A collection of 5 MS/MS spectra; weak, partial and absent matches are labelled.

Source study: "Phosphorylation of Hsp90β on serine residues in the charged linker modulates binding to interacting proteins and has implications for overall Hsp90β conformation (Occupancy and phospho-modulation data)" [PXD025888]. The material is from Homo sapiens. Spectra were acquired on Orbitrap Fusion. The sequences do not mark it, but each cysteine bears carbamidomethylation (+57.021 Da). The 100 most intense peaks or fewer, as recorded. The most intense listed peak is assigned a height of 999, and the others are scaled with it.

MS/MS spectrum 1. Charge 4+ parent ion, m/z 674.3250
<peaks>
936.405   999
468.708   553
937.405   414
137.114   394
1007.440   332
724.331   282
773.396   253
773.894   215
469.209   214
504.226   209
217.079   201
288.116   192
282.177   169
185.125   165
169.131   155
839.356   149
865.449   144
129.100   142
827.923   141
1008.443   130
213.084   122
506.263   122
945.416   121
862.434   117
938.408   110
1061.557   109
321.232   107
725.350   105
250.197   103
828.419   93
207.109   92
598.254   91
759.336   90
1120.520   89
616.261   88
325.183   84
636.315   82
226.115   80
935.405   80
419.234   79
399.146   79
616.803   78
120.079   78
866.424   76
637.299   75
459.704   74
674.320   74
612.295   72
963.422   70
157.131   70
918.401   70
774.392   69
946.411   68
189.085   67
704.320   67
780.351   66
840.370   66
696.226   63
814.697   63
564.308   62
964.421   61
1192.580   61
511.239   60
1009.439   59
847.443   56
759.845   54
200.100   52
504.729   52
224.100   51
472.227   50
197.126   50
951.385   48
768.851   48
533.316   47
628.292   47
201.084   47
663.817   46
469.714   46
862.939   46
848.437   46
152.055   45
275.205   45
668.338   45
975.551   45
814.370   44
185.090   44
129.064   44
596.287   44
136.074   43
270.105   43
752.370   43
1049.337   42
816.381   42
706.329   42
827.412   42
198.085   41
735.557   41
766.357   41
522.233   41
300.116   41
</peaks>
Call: LK(+8.01)PSAS(+79.97)FGSPVQSEALAPDSMSHPR(+10.01)
Match confidence: about even, 45%
Other candidates: LK(+8.01)PS(+79.97)ASFGSPVQSEALAPDSMSHPR(+10.01) - less likely, 35%; LK(+8.01)PSASFGS(+79.97)PVQSEALAPDSMSHPR(+10.01) - less likely, 20%
The doubt is over which residue is modified.
Fragment assignments for the first candidate:
- 936.41: y8
- 468.71: y8^2
- 937.41: y8 iso1
- 1007.44: y9
- 724.33: y6
- 469.21: y8^2 iso1
- 504.23: y9^2
- 217.08: SE internal
- 288.12: SEA internal
- 282.18: y2
- 185.13: y1
- 169.13: PV-28 internal
- 839.36: y7
- 865.45: b9-98
- 1008.44: y9 iso1
- 213.08: PD internal
- 506.26: y4
- 945.42: b9-18
- 938.41: y8 iso2
- 1061.56: b11-98
- 250.20: b2
- 759.34: y14-18^2
- 1120.52: y10
- 325.18: PVQ internal
- 419.23: y3
- 120.08: F immonium
- 866.42: y16^2
- 637.30: y5
- 459.70: y8-18^2
- 674.32: parent^4
- 612.30: PVQSEA internal
- 963.42: b9
- 918.40: y8-18
- 946.41: b9-18 iso1
- 189.09: SE-28 internal
- 704.32: y13^2
- 840.37: y7 iso1
- 964.42: b9 iso1
- 1009.44: y9 iso2
- 759.85: y14-18^2 iso1
- 504.73: y9^2 iso1
- 197.13: PV internal
- 201.08: EA internal
- 469.71: y8^2 iso2
- 185.09: PS internal
- 596.29: y11^2
- 270.11: SEA-18 internal
- 706.33: y6-18
- 522.23: b10-17^2
- 300.12: PDS internal

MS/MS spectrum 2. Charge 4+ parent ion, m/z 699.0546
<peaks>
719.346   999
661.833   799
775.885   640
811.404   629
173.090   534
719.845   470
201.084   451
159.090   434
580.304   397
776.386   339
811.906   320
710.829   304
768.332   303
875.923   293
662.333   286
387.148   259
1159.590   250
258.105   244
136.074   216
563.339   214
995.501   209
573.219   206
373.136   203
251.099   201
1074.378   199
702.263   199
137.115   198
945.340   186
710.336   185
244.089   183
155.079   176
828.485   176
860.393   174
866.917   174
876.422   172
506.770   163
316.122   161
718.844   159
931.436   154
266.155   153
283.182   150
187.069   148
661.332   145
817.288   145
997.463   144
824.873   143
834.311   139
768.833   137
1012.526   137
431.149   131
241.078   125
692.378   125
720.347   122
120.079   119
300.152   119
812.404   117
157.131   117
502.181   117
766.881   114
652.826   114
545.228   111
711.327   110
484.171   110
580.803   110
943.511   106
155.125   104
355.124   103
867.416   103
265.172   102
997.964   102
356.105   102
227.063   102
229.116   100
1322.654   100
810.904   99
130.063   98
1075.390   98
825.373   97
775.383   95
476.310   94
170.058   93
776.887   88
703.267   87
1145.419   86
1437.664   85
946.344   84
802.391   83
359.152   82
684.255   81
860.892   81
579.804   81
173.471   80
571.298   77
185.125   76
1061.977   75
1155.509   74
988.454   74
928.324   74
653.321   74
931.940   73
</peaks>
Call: AEGEWEDQEALDYFS(+79.97)DK(+8.01)ESGK(+8.01)QK(+8.01)
Match confidence: almost certain, 99%
Other candidates: none in contention
Fragment assignments:
- 719.35: y12-98^2
- 661.83: y11-98^2
- 775.89: y13-98^2
- 811.40: y14-98^2
- 173.09: a2
- 719.85: y12-98^2 iso1
- 201.08: b2
- 159.09: W immonium
- 580.30: y10-98^2
- 776.39: y13-98^2 iso1
- 811.91: y14-98^2 iso1
- 710.83: y11^2
- 768.33: y12^2
- 875.92: y15-98^2
- 662.33: y11-98^2 iso1
- 387.15: b4
- 1159.59: y10-98
- 258.11: b3
- 136.07: Y immonium
- 563.34: y5
- 573.22: b5
- 1074.38: b9
- 702.26: b6
- 137.12: y1-18
- 945.34: b8
- 244.09: DQ internal
- 828.49: y7
- 860.39: y14^2
- 876.42: y15-98^2 iso1
- 506.77: y9-98^2
- 316.12: EW internal
- 266.16: y2-17
- 283.18: y2
- 187.07: EG internal
- 817.29: b7
- 997.46: y17-98^2
- 824.87: y13^2
- 768.83: y12^2 iso1
- 1012.53: y9-98
- 431.15: WED internal
- 692.38: y6
- 720.35: y12-98^2 iso2
- 120.08: F immonium
- 300.15: ALD internal
- 812.40: y14-98^2 iso2
- 157.13: AL-28 internal
- 502.18: EGEW internal
- 545.23: a5
- 711.33: y11^2 iso1
- 580.80: y10-98^2 iso1
- 943.51: y8
- 155.13: y1
- 265.17: y2-18
- 997.96: y17-98^2 iso1
- 229.12: LD internal
- 1322.65: y11-98
- 1075.39: b9 iso1
- 825.37: y13^2 iso1
- 476.31: y4
- 776.89: y13-98^2 iso2
- 703.27: b6 iso1
- 1145.42: b10
- 1437.66: y12-98
- 946.34: b8 iso1
- 359.15: a4
- 684.26: b6-18
- 860.89: y14^2 iso1
- 185.13: AL internal
- 1061.98: y18-98^2
- 928.32: b8-17

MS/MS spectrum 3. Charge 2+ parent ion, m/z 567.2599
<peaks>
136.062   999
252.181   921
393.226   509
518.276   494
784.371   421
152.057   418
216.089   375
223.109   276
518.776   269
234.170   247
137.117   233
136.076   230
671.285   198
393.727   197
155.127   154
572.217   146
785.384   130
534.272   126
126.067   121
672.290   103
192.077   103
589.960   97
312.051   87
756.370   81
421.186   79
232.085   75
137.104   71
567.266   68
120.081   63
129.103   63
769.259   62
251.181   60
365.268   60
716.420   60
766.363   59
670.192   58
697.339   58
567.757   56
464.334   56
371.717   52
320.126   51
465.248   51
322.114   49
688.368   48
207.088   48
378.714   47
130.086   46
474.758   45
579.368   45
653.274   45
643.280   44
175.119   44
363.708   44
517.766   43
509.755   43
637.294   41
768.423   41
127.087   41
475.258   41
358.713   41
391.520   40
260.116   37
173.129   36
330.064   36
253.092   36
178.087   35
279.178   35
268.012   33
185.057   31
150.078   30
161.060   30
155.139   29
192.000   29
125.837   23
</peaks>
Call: SYS(+79.97)HDVLPK(+8.01)
Match confidence: highly likely, 95%
Other candidates: none in contention
Fragment assignments:
- 252.18: y2
- 393.23: y7-98^2
- 518.28: parent-98^2
- 784.37: b7-98
- 223.11: a2
- 518.78: parent-98^2 iso1
- 234.17: y2-18
- 137.12: y1-18
- 136.08: Y immonium
- 671.29: b6-98
- 393.73: y7-98^2 iso1
- 155.13: y1
- 572.22: b5-98
- 785.38: b7-98 iso1
- 672.29: b6-98 iso1
- 567.27: parent^2
- 769.26: b6
- 365.27: y3
- 716.42: y6
- 670.19: b5
- 567.76: parent^2 iso1
- 464.33: y4
- 320.13: b3-98
- 465.25: HDVL internal
- 474.76: y8-98^2
- 579.37: y5
- 475.26: y8-98^2 iso1
- 358.71: y6^2
- 253.09: HD internal

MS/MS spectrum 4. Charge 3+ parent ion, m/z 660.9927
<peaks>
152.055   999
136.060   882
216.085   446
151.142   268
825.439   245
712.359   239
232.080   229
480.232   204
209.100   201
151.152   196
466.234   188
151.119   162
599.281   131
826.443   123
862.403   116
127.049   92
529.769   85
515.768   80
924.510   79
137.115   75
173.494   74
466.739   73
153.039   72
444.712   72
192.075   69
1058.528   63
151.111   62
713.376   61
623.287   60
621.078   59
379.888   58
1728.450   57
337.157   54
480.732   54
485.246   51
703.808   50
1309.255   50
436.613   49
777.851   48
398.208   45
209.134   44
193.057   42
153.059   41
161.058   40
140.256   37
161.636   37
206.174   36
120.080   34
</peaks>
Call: AHQGTGAGIS(+79.97)PVILNSGEGK(+8.01)
Match confidence: almost certain, 98%
Other candidates: none in contention
Fragment assignments:
- 825.44: y8
- 712.36: y7
- 480.23: b11-98^2
- 209.10: b2
- 599.28: y6
- 826.44: y8 iso1
- 862.40: b10-98
- 529.77: b12-98^2
- 924.51: y9
- 137.12: y1-18
- 1058.53: b12-98
- 623.29: b7
- 337.16: b3
- 480.73: b11-98^2 iso1
- 485.25: y5
- 398.21: y4

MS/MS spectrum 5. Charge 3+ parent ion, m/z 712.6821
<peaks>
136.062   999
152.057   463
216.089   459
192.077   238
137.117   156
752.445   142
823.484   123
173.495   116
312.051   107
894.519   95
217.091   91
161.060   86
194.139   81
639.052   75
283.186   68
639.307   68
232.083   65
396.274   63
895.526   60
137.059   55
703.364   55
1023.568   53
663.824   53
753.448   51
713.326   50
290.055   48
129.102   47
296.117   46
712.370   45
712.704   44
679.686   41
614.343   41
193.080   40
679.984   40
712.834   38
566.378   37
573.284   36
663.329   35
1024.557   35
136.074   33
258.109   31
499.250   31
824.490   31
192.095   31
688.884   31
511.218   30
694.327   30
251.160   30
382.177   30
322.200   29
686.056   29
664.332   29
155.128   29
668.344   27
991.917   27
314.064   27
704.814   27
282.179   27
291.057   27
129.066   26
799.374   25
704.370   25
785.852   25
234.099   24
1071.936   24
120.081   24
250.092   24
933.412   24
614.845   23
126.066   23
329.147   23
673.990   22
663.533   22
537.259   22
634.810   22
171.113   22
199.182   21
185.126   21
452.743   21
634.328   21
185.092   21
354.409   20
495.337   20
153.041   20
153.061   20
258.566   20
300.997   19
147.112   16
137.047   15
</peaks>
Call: AGGK(+8.01)PSQS(+79.97)PSQEAAGEAVLGAK(+8.01)
Match confidence: highly likely, 90%
Other candidates: AGGK(+8.01)PSQSPS(+79.97)QEAAGEAVLGAK(+8.01) - less likely, 5%; AGGK(+8.01)PS(+79.97)QSPSQEAAGEAVLGAK(+8.01) - less likely, 5%
The doubt is over which residue is modified.
Fragment assignments for the first candidate:
- 137.12: y1-18
- 752.45: y8
- 823.48: y9
- 894.52: y10
- 283.19: y3
- 396.27: y4
- 895.53: y10 iso1
- 703.36: b8-98
- 1023.57: y11
- 753.45: y8 iso1
- 566.38: y6
- 1024.56: y11 iso1
- 824.49: y9 iso1
- 322.20: b4
- 155.13: y1
- 668.34: y14^2
- 129.07: b2
- 704.37: b8-98 iso1
- 785.85: b16^2
- 634.33: b7
- 495.34: y5